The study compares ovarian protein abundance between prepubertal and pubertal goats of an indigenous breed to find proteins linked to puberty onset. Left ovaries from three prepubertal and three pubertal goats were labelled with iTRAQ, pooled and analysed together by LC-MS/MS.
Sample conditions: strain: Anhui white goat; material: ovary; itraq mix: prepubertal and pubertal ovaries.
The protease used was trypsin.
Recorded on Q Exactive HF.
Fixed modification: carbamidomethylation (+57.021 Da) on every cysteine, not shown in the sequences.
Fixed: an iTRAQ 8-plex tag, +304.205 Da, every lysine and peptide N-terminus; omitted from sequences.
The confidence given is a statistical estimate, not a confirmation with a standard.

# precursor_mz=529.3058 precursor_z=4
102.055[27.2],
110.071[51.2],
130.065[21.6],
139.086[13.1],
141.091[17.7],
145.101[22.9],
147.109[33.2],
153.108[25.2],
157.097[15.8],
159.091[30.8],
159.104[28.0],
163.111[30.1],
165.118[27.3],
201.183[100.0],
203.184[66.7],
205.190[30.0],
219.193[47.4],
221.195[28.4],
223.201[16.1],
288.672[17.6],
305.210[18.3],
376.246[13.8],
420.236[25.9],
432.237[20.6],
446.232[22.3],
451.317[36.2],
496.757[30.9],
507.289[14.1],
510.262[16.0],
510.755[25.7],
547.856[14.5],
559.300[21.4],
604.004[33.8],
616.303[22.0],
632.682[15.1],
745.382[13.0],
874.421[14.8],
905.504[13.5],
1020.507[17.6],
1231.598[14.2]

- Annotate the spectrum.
  - y1, 451.32
- y4 2+, 547.86
- b1, 420.24
- b2 2+, 288.67
- b4 2+, 446.23
- b5, 1020.51
- b5 2+, 510.76
- b7, 1231.60
- b7 2+, 616.30
- b3-NH3, 745.38
- b4-NH3, 874.42
- immonium E, 102.06
- immonium W, 159.09
- whole tag, 305.21

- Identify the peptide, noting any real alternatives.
  N(+0.98)RWEEPNKK
How sure: 0.99

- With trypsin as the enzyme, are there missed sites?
  The count is 2, after R2 and K8.